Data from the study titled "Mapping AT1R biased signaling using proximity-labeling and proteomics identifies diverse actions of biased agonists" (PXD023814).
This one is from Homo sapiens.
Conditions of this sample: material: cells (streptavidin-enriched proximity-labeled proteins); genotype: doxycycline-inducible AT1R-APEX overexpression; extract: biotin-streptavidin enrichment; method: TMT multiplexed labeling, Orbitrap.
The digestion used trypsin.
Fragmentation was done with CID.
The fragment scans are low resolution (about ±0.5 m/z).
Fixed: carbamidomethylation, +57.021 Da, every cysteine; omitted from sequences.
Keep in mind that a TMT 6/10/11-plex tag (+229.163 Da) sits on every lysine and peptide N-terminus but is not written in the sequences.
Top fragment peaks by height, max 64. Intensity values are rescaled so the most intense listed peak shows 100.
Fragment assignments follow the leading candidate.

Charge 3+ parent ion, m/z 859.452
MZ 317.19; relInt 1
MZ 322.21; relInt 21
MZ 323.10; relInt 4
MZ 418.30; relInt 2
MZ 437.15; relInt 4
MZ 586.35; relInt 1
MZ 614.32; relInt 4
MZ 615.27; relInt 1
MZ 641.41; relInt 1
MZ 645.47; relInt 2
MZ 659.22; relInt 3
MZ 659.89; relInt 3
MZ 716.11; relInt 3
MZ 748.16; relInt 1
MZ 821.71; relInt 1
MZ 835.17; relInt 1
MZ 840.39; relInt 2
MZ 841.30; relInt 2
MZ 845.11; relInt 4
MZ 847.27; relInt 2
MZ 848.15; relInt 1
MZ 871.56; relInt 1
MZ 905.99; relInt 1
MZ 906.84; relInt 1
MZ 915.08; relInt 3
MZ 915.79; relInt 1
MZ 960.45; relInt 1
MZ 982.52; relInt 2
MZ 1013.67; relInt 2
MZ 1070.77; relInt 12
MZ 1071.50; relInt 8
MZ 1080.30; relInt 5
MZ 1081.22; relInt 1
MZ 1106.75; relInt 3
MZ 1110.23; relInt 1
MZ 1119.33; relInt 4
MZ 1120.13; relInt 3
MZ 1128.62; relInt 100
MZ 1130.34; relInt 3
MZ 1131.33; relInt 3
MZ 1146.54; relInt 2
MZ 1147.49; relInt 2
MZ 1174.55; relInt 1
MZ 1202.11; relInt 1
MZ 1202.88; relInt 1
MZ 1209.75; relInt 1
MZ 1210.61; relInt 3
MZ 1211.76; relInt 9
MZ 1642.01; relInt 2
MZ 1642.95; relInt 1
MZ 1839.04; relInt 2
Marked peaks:
317.19: b1
322.21: y2
437.15: y3
614.32: b4
615.27: b4+i
659.22: b10^2
716.11: b11^2
840.39: b6
915.08: b15^2
1070.77: b18^2
1071.50: y19-NH3^2 or y19-H2O^2
1080.30: y19^2
1130.34: y20^2
1146.54: y10
Matches:
  STPVPEVVQELPLTSPVDDFR + a sodium ion in place of a proton (+21.982 Da) (site open) - 0.40
Measured neutral mass: 2575.334 Da